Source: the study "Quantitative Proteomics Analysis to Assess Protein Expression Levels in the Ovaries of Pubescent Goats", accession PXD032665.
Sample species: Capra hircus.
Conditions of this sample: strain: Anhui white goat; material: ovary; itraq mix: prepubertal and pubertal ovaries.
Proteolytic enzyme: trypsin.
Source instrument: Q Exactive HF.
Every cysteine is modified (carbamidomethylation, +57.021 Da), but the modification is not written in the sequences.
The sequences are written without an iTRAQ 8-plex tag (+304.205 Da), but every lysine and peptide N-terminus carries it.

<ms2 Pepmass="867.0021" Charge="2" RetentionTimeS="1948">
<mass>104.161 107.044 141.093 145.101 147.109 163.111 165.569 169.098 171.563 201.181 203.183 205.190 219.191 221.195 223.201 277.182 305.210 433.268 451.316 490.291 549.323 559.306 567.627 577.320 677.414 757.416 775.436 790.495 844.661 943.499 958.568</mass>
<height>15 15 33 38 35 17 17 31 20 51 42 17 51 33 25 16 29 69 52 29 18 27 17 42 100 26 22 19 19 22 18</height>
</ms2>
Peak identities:
tag ion 305.210
b1 433.268
y1 451.316
b2 490.291
a3 549.323
b3-18 559.306
b3 577.320
y3 677.414
b5-18 757.416
y4 790.495
b7 943.499
y6 958.568
Proposed peptide: QGSPTPALPEK
Probability correct: 0.99
Competing matches: none found
Elemental formula: C63[13C]14H129N19[15N]2O23
Monoisotopic mass: 1731.9981 Da
Precursor error: -4.9 ppm
Matched intensity: 47%
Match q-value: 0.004
Precursor neutral mass: 1731.990 Da
Residues the ladder does not order: P4-T5, P6-A7, P9-E10